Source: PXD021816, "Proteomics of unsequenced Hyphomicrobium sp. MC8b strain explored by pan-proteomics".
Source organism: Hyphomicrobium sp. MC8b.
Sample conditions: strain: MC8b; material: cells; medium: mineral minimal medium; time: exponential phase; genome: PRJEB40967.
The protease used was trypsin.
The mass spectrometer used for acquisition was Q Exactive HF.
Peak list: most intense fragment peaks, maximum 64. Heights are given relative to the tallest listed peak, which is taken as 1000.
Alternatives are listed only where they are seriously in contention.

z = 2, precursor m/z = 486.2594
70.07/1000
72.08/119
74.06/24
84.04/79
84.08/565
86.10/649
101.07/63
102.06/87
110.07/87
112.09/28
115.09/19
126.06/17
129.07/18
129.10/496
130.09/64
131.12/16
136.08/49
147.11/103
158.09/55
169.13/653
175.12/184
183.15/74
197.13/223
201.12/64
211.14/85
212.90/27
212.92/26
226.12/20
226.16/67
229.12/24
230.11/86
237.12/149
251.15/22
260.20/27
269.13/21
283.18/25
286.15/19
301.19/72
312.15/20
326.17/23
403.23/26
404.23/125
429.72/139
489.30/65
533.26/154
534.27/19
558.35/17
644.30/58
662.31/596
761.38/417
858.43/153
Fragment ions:
y1	175.12
y3	404.23
y4	533.26
y5	662.31
y6	761.38
y7	858.43
y7^2	429.72
b2	211.14
y1-NH3	158.09
y2-NH3	286.15
y5-H2O	644.30
a2	183.15
internal-PV-CO	169.13
internal-PV	197.13
internal-VE-CO	201.12
internal-VE	229.12
internal-TQ	230.11
internal-PVE	326.17
immonium P	70.07
immonium V	72.08
immonium T	74.06
immonium E-H2O	84.04
immonium L/I	86.10
immonium Q	101.07
immonium E	102.06
immonium R-NH3	112.09
Ranking:
* IPVEETQR - high
Modifications: none | Elemental formula: C41H70N12O15 | Calculated mass: 970.5084 Da | Mass error: -4.2 ppm | Explained intensity: 72% | Backbone bonds with an ion: 6 of 7 | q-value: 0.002 | Observed mass: 970.504 Da | Order taken from the database: T6-Q7